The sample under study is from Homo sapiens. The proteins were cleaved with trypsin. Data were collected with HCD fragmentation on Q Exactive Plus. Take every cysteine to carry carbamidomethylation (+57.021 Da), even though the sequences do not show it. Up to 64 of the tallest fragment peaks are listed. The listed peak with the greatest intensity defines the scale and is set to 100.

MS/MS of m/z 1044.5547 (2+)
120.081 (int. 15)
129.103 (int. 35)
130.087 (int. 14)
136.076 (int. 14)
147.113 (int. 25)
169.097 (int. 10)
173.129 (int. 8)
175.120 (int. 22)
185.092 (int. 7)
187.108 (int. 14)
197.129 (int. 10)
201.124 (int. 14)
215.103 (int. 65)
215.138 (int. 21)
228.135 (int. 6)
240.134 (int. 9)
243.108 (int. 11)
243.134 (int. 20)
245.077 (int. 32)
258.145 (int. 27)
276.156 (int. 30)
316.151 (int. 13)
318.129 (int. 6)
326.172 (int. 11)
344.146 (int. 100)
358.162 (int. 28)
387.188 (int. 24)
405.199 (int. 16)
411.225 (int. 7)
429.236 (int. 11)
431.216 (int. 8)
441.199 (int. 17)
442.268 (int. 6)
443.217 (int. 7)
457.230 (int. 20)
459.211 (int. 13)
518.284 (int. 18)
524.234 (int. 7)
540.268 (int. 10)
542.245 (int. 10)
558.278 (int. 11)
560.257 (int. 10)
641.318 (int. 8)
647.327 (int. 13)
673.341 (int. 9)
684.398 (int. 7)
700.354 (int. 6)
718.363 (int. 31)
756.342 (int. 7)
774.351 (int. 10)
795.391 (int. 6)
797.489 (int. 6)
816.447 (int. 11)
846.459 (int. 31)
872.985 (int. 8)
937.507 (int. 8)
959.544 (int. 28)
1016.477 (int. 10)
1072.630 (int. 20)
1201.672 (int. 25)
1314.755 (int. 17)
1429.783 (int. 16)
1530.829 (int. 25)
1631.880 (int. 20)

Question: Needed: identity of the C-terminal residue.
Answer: Residue: lysine (K).

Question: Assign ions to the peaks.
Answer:
m/z 344.15: b3
m/z 215.10: b2
m/z 129.10: y1-H2O
m/z 245.08: internal DE
m/z 718.36: y6
m/z 846.46: y7
m/z 276.16: y2
m/z 959.54: y8
m/z 358.16: internal DEL
m/z 258.15: y2-H2O
m/z 1530.83: y13
m/z 147.11: y1
m/z 1201.67: y10
m/z 387.19: y3-H2O
m/z 215.14: internal LT
m/z 1631.88: y14
m/z 243.13: internal EL
m/z 1072.63: y9
m/z 457.23: b4
m/z 518.28: y4
m/z 1314.76: y11
m/z 1429.78: y12
m/z 405.20: y3
m/z 130.09: y1-NH3
m/z 187.11: a2
m/z 459.21: internal DELT
m/z 647.33: y5
m/z 316.15: a3
m/z 558.28: b5
m/z 429.24: a4
m/z 816.45: y14 2+
m/z 540.27: b5-H2O
m/z 197.13: internal LT-H2O
m/z 1016.48: b9
m/z 774.35: b7
m/z 431.22: internal LTTD
m/z 872.99: y15 2+
m/z 641.32: b6-H2O
m/z 937.51: y16 2+
m/z 756.34: b7-H2O
m/z 443.22: internal AEIE
m/z 442.27: internal LKAE
m/z 700.35: y6-H2O
m/z 318.13: internal TTD

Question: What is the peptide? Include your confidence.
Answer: VDELTTDLEILKAEIEEK
How sure: 0.99

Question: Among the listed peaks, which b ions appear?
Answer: b2, b3, b4, b5, b7 and b9.